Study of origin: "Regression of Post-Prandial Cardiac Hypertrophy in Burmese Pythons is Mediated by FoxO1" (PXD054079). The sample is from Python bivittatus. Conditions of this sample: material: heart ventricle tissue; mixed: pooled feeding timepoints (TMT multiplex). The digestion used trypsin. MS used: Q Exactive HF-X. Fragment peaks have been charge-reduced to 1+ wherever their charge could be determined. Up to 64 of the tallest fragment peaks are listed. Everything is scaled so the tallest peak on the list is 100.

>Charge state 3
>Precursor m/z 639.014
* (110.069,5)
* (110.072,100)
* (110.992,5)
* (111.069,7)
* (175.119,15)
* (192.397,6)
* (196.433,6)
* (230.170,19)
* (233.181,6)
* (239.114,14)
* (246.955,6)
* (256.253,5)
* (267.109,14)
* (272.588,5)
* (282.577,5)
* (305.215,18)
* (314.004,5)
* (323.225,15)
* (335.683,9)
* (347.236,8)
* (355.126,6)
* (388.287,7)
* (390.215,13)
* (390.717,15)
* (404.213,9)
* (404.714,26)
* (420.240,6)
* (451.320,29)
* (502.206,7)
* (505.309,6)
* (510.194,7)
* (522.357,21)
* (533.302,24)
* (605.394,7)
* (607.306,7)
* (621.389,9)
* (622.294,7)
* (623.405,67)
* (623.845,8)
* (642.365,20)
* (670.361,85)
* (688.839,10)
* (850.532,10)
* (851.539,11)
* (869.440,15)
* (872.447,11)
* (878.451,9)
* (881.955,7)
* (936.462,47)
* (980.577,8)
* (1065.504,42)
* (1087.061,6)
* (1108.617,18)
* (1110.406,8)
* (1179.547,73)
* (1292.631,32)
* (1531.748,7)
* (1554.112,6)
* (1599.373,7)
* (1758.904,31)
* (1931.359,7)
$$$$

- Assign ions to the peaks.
  immonium H at 110.072; HE-CO internal at 239.114; HE internal at 267.109; intact tag at 305.215; b3++ at 335.683; b4++ at 404.213; y1 at 451.320; a2 at 505.309; HEEN internal at 510.194; y2 at 522.357; b2 at 533.302; y3-H2O at 605.394; y3 at 623.405; a3 at 642.365; b3 at 670.361; y5 at 850.532; y5 M+1 at 851.539; b5 at 936.462; b6 at 1065.504; y7 at 1108.617; b7 at 1179.547; b8 at 1292.631

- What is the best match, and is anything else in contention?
  [TMTpro]-NNHHEENITAK[TMTpro] [confident, 99%]

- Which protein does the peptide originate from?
  Spectrin alpha chain, non-erythrocytic 1 (SPTAN1, A0A9F2WB58), residues 1957 to 1967.

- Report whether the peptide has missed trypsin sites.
  No.

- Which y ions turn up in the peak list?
  y1, y2, y3, y5 and y7.